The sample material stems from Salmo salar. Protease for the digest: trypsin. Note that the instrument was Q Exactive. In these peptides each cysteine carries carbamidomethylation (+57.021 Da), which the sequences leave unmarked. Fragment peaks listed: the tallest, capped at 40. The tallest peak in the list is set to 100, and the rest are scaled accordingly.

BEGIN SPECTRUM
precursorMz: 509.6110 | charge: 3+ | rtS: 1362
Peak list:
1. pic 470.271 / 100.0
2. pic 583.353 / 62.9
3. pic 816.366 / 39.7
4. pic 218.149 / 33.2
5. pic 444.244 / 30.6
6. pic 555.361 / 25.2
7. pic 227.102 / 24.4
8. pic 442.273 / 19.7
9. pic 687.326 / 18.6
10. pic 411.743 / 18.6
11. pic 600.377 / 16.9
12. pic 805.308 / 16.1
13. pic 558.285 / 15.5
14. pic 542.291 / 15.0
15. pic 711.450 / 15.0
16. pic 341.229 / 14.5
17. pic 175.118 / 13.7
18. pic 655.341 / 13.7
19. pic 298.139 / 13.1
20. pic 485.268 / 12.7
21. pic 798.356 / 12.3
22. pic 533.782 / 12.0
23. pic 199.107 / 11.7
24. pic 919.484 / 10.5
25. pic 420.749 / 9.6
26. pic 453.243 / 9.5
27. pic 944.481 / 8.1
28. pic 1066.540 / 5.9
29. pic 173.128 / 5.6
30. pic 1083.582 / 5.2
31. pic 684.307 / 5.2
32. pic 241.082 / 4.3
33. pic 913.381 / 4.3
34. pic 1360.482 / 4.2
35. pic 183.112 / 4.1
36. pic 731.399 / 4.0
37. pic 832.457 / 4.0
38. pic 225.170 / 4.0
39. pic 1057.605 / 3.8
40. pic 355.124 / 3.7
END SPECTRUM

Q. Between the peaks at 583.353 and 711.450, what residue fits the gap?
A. The residue mass of lysine (K) is 128.095, which matches the gap of 128.097.

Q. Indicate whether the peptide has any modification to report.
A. None to report.

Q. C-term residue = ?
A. K, that is, lysine.

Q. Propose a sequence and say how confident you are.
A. RIAELKEENPEAK (almost certain, 99%)

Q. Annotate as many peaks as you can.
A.
* 218.149 = y2
* 444.244 = y4
* 558.285 = y5
* 687.326 = y6
* 816.366 = y7
* 341.229 = b3
* 470.271 = b4
* 583.353 = b5
* 711.450 = b6
* 420.749 = b7 2+
* 485.268 = b8 2+
* 1083.582 = b9
* 542.291 = b9 2+
* 655.341 = b11 2+
* 798.356 = y7-H2O
* 453.243 = b4-NH3
* 411.743 = b7-H2O 2+
* 1066.540 = b9-NH3
* 533.782 = b9-NH3 2+
* 442.273 = a4
* 555.361 = a5
* 199.107 = int PE-CO
* 227.102 = int PE
* 298.139 = int PEA

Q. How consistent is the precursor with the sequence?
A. With a calculated m/z of 509.6106, the error comes to +0.8 ppm.

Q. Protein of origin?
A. Leucine-rich repeat-containing protein DDB_G0290503 isoform X1 (LOC106569441, A0ABM3CUI0), residues 663 to 675.

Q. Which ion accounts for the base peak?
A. You are looking at b4 at m/z 470.271, which corresponds to the first 4 residues (RIAE), charge 1+.

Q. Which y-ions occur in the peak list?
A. y2, y4, y5, y6 and y7.